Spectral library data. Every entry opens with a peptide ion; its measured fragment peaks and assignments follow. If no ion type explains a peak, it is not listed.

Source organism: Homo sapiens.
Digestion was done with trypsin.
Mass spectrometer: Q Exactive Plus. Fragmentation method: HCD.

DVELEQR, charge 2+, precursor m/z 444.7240
```
- 102.055 11 [imm E]
- 112.087 6 [imm R-NH3]
- 158.092 9 [y1-NH3]
- 175.119 31 [y1]
- 187.108 100 [a2]
- 215.103 16 [b2]
- 286.149 8 [y2-NH3]
- 303.177 23 [y2]
- 354.167 4 [internal-ELE-H2O]
- 372.177 4 [internal-ELE]
- 414.209 4 [y3-H2O]
- 432.216 12 [y3]
- 545.304 26 [y4]
- 656.332 13 [y5-H2O]
- 674.345 50 [y5]
```
Match confidence: near certain, 99%

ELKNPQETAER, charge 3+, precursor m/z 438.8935
```
- 101.071 23 [imm Q]
- 102.055 48 [a1]
- 112.087 10 [imm R-NH3]
- 158.092 13 [y1-NH3]
- 173.092 14 [internal-TA]
- 175.119 86 [y1]
- 198.122 10 [internal-PQ-CO]
- 201.087 9 [internal-AE]
- 215.139 25 [a2]
- 226.118 41 [internal-PQ]
- 282.660 24 [b5-H2O++]
- 287.133 9 [y2-NH3]
- 304.162 26 [y2]
- 340.160 8 [internal-NPQ]
- 353.218 42 [b3-H2O]
- 358.171 8 [y3-NH3]
- 375.198 52 [y3]
- 407.192 15 [y7-NH3++]
- 415.702 14 [y7++]
- 467.261 81 [b4-H2O]
- 476.246 88 [y4]
- 564.312 9 [b5-H2O]
- 587.278 36 [y5-H2O]
- 605.288 100 [y5]
- 716.322 29 [y6-NH3]
- 733.345 14 [y6]
- 830.398 24 [y7]
```
Match confidence: near certain, 99%